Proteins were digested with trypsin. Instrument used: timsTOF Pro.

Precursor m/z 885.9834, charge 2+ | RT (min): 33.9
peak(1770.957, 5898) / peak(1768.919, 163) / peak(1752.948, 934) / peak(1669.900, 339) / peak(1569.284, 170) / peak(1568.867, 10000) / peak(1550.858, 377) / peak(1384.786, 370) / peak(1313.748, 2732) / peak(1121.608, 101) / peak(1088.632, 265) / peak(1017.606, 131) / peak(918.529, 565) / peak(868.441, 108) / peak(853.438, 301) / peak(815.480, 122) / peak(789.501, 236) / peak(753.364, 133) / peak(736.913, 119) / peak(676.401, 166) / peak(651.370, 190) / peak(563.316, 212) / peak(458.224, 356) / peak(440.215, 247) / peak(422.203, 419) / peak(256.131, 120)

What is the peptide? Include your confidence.
TTPSAPQAVELLTLSSR
Est. probability: 0.99

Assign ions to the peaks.
- internal PSA, 256.131
- b5-H2O, 440.215
- b5, 458.224
- y5, 563.316
- y6, 676.401
- b9, 853.438
- y8, 918.529
- y9, 1017.606
- y10, 1088.632
- y12, 1313.748
- y13, 1384.786
- y15-H2O, 1550.858
- y15, 1568.867
- y16, 1669.900
- p, 1770.957

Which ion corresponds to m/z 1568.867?
The peak at m/z 1568.867 is y15: the last 15 residues (PSAPQAVELLTLSSR), charge 1+.

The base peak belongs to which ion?
The signal at m/z 1568.867 is annotated y15: the last 15 residues (PSAPQAVELLTLSSR), charge 1+.